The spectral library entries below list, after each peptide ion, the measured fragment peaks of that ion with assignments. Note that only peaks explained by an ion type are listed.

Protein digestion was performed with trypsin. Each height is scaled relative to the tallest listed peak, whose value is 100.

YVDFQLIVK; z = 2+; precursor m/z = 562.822
	84.044	4 = imm Q-NH3
	84.081	8 = imm K-NH3
	86.096	59 = imm L/I
	101.071	8 = imm Q
	120.081	8 = imm F
	129.102	8 = y1-H2O+
	130.086	5 = y1-NH3+
	136.076	100 = imm Y
	147.113	10 = y1+
	235.107	3 = internal DF-CO
	235.144	52 = a2+
	246.181	4 = y2+
	263.102	3 = internal DF
	263.138	5 = b2+
	276.134	3 = internal FQ
	359.262	5 = y3+
	378.166	3 = b3+
	389.219	1 = internal FQL
	391.160	16 = internal DFQ
	472.348	2 = y4+
	504.245	18 = internal DFQL
	747.471	4 = y6+
	862.502	15 = y7+
	961.572	2 = y8+
Conf.: 0.99

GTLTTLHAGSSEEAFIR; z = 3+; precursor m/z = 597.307
	131.081	49 = a2+
	141.066	8 = b2-H2O+
	159.076	39 = b2+
	175.119	30 = y1+
	254.150	27 = b3-H2O+
	271.177	7 = y2-NH3+
	288.202	10 = y2+
	435.272	12 = y3+
	453.247	10 = internal TTLH
	506.309	47 = y4+
	635.348	41 = y5+
	764.387	11 = y6+
	851.432	10 = y7+
	938.460	10 = y8+
	995.480	100 = y9+
	1066.516	89 = y10+
	1203.576	26 = y11+
	1204.578	28 = y11+ isotope
Conf.: 0.99

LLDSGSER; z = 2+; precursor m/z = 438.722
	86.099	11 = imm L/I
	175.120	2 = y1+
	199.179	28 = a2+
	227.174	13 = b2+
	287.132	1 = y2-NH3+
	342.202	3 = b3+
	448.217	5 = y4+
	535.250	19 = y5+
	632.263	5 = y6-H2O+
	633.240	3 = y6-NH3+
	650.271	100 = y6+
	745.343	1 = y7-H2O+
	763.351	1 = y7+
	876.442	9 = parent+
Conf.: 0.99

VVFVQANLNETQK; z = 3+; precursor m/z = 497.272
	120.081	100 = imm F
	129.102	29 = y1-H2O+
	130.086	14 = y1-NH3+
	147.113	21 = y1+
	171.149	90 = a2+
	186.087	4 = internal AN
	199.144	46 = b2+
	200.103	4 = internal QA
	219.149	49 = internal VF-CO
	228.134	12 = internal VQ
	230.114	9 = internal TQ
	247.145	24 = internal VF
	257.162	3 = y2-H2O+
	258.144	11 = y2-NH3+
	275.171	4 = y2+
	299.170	4 = internal VQA
	314.147	4 = internal QAN
	345.137	2 = internal NET
	346.212	29 = b3+
	375.202	12 = internal FVQ
	376.219	18 = y3+
	417.287	3 = a4+
	445.279	12 = b4+
	487.251	9 = y4-H2O+
	505.260	14 = y4+
	601.290	2 = y5-H2O+
	602.282	6 = y5-NH3+
	619.303	36 = y5+
	644.376	2 = b6+
	714.378	3 = y6-H2O+
	732.389	16 = y6+
	829.402	3 = y7-NH3+
	900.440	3 = y8-NH3+
	917.462	13 = y8+
	1028.505	3 = y9-NH3+
Conf.: 0.99

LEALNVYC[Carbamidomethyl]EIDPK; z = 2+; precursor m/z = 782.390
	129.102	14 = y1-H2O+
	130.086	3 = y1-NH3+
	133.043	3 = imm C(cam)
	136.076	25 = imm Y
	147.113	11 = y1+
	157.133	5 = internal AL-CO
	185.128	10 = internal AL
	201.087	4 = internal EA
	215.139	52 = a2+
	226.155	13 = y2-H2O+
	228.134	12 = internal LN
	243.134	97 = b2+
	244.165	100 = y2+
	290.078	4 = internal C[Carbamidomethyl]E
	296.160	5 = b3-H2O+
	299.171	12 = internal ALN
	314.171	76 = b3+
	324.101	10 = internal YC[Carbamidomethyl]
	327.202	3 = internal LNV
	359.191	14 = y3+
	377.183	3 = internal NVY
	398.240	5 = internal ALNV
	399.259	3 = a4+
	427.255	3 = b4+
	453.143	13 = internal YC[Carbamidomethyl]E
	472.274	6 = y4+
	518.190	20 = internal C[Carbamidomethyl]EID
	524.272	11 = b5-NH3+
	566.228	3 = internal YC[Carbamidomethyl]EI
	601.316	5 = y5+
	640.362	4 = b6+
	761.350	16 = y6+
	924.410	45 = y7+
	1023.472	18 = y8+
	1137.525	29 = y9+
	1250.620	12 = y10+
	1321.649	12 = y11+
Conf.: 0.99